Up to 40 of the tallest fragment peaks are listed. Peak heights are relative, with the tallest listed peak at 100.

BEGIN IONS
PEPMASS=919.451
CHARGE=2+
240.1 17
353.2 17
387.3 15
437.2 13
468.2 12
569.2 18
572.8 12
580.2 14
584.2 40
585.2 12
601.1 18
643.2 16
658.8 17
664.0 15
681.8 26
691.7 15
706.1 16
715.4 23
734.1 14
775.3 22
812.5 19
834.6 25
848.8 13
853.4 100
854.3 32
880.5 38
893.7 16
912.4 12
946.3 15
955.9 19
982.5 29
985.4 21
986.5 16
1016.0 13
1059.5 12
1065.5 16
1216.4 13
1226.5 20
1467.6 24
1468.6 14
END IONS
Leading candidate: EKINEELEPGDYFVR
Chance of being right: 0.90
Modified residues: none | Intensity explained: 48% | Precursor neutral mass: 1836.887 Da
Fragment annotation:
mz,ion
853.4,y7
584.2,y4
854.3,y7 13C
982.5,y8
1467.6,y12
715.4,a6
985.4,b8
1226.5,a11
353.2,b3-H2O
240.1,b2-H2O
986.5,b8 13C
1065.5,b9-NH3
1468.6,y12 13C
468.2,b4-NH3
585.2,y4 13C

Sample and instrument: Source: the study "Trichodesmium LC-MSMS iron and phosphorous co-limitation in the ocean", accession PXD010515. Sample from Trichodesmium erythraeum IMS101. Experimental condition: strain: IMS101. Proteins were proteolysed with trypsin. What were the spectra measured on? Orbitrap Fusion. Fragment masses are of low resolution, good to about 0.5 m/z.